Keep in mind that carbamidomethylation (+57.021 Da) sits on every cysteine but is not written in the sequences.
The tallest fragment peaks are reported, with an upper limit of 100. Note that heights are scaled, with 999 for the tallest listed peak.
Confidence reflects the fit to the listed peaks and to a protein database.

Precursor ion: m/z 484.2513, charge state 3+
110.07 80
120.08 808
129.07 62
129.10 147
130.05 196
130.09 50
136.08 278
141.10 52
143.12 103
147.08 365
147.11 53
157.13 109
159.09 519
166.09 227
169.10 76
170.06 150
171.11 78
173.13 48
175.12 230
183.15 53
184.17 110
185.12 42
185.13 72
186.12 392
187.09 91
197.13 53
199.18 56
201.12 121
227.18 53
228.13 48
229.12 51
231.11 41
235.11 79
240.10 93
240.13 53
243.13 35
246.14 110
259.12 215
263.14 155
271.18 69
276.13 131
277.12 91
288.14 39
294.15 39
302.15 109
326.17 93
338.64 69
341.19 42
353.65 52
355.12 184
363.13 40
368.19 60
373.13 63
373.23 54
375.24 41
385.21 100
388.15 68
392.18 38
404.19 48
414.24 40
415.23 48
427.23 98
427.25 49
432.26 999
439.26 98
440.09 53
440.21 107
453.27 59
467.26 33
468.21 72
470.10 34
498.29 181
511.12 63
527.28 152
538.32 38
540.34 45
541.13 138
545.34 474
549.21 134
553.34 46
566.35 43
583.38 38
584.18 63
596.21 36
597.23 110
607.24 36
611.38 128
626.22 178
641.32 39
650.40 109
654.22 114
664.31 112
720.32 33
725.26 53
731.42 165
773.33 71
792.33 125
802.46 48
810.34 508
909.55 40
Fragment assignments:
y(1) +R 175.12
y(3) +SL 375.24
y(4) +G 432.26
y(5) +I 545.34
y(6) +W 731.42
y(7) +A 802.46
b(3) +EQD 373.13
b(6) +IYA 720.32
y(2)-NH3 271.18
y(4)-H2O 414.24
y(4)-NH3 415.23
b(2)-H2O 240.10
b(3)-H2O 355.12
b(4)-H2O 468.21
internal DIY 392.18
imm Y 136.08
imm W 159.09
Assignment: EQDIYAWIGSLR
Match probability: 99%
Not ruled out: n/a
Modifications: none
Chemical formula: C66H99N17O20
Calculated mass: 1449.7252 Da
Precursor error: +4.7 ppm
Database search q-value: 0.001
Measured neutral mass: 1449.732 Da
Apparently also in the isolation window: IPLDLVFPVLHGK (3+, m/z 483.29): y(1) 147.11, y(3) 341.19, b(4) 439.26, y(5) 553.34, y(6) 650.40

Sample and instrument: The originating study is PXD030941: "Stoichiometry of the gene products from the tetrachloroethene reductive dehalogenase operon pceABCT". Proteins were subjected to digestion with trypsin. Tandem mass spectra were obtained on Orbitrap Exploris 480.